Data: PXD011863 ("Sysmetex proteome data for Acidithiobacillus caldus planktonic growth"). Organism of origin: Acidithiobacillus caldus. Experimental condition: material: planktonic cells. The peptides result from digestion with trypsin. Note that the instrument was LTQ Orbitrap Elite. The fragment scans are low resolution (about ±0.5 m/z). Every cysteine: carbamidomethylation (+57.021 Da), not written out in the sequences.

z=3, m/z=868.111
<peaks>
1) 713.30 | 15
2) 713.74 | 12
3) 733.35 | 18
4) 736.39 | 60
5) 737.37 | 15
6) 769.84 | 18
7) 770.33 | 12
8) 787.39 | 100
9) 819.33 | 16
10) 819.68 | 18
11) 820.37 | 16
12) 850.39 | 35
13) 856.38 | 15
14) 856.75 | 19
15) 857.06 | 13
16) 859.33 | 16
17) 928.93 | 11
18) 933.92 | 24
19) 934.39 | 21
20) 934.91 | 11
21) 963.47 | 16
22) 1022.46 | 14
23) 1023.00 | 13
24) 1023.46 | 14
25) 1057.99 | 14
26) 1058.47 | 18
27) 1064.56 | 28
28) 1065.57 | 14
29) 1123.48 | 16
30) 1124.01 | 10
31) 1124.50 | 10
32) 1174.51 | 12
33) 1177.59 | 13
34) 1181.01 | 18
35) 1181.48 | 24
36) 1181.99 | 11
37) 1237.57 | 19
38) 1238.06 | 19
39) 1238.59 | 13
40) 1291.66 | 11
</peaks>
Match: KLDMASTGNAGGAHNLTLNPGQGHLK, almost certain, 99%
Molecular formula: C109H180N36O36S | Calculated mass: 2601.3082 Da | Explained intensity: 59% | Bonds covered: 12 of 25 | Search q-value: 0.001 | Source protein: Metalloprotease PmbA (pmbA, A0A1E7YQQ0) | Position in protein: 333-358 | Neutral mass: 2601.311 Da | Stretches of unproven order: S6-A13, P20-K26
Fragment ions: b15²⁺ (713.30) | y7 (736.39) | y7 M+1 (737.37) | b16²⁺ or y15-H2O²⁺ (769.84) | b8-NH3 (787.39) | b17²⁺ (820.37) | y8 (850.39) | b19²⁺ (933.92) | y9 (963.47) | y21²⁺ (1022.46) | y22²⁺ (1057.99) | y10 (1064.56) | y10 M+1 (1065.57) | y23²⁺ (1123.48) | b13 (1174.51) | y11 (1177.59) | y24²⁺ (1181.01) | y25²⁺ (1237.57) | y12 (1291.66)